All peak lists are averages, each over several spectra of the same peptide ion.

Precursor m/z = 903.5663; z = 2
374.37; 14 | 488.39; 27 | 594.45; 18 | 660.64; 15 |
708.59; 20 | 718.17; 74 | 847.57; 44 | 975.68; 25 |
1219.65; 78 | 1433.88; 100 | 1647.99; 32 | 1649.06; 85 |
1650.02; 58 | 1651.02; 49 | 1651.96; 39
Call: (tmt)-K(tmt)LFGVTTLDVVR (90%)
Modifications: a TMT 6/10/11-plex tag on the N-terminus and a TMT 6/10/11-plex tag on K1
Molecular formula: C78[13C]8H146N18[15N]2O21
Fragment assignments: 488.39 y4; 594.45 b7-H2O 2+; 708.59 b9-H2O 2+; 847.57 b3; 975.68 a5; 1219.65 y11; 1433.88 b9

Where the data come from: Sampled organism(s): Zea mays. Fragment ions were generated by CID. Fragment masses are of low resolution, good to about 0.5 m/z.